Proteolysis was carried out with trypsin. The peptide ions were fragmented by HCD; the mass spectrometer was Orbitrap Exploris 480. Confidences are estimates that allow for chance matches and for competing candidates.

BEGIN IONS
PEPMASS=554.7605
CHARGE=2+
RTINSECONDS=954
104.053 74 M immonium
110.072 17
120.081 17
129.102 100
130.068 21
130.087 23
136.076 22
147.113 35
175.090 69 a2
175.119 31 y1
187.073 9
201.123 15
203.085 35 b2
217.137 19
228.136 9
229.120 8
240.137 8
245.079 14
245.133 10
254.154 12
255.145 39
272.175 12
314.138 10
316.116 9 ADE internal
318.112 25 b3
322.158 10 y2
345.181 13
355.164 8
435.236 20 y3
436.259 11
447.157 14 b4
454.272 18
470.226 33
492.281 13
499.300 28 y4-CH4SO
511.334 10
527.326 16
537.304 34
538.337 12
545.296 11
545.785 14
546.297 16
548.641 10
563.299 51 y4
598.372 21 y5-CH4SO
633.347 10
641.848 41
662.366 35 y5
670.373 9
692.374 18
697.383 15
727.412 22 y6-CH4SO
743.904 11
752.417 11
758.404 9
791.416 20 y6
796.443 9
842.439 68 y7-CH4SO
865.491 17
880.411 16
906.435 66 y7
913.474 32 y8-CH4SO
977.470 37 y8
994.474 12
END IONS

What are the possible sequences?
MADEVQIM(ox)R (prob. 0.99)